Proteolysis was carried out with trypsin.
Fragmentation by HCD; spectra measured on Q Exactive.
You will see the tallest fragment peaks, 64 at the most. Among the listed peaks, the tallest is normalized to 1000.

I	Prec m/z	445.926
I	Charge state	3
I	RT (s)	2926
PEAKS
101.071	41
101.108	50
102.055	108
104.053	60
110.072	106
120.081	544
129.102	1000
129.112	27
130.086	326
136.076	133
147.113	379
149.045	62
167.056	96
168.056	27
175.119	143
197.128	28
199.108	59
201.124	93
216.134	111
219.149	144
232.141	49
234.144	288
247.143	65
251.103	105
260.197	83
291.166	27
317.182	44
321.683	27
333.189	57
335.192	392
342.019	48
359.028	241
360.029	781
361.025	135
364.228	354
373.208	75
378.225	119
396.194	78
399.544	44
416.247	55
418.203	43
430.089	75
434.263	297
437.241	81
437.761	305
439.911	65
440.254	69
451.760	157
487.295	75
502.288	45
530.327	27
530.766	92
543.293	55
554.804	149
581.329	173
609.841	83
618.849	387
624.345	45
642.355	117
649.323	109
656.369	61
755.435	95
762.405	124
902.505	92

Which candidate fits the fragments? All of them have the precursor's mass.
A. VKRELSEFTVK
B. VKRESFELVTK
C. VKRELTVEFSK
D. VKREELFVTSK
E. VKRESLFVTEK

D = VKREELFVTSK.

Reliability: confident, 99%
Peaks accounted for: imm. K at 101.11, imm. E at 102.06, imm. F at 120.08, y1-H2O at 129.10, imm. R at 129.11, y1-NH3 at 130.09, y1 at 147.11, int VT at 201.12, y2-H2O at 216.13, int FV-CO at 219.15, y2 at 234.14, int FV at 247.14, y5²⁺ at 291.17, y3-H2O at 317.18, b5²⁺ at 321.68, y3 at 335.19, b6²⁺ at 378.23, y4-H2O at 416.25, y4 at 434.26, prec-NH3³⁺ at 440.25, b7²⁺ at 451.76, y9²⁺ at 554.80, y5 at 581.33, y10-H2O²⁺ at 609.84, y10²⁺ at 618.85, b5-H2O at 624.35, b5 at 642.36, b6 at 755.44, b7 at 902.51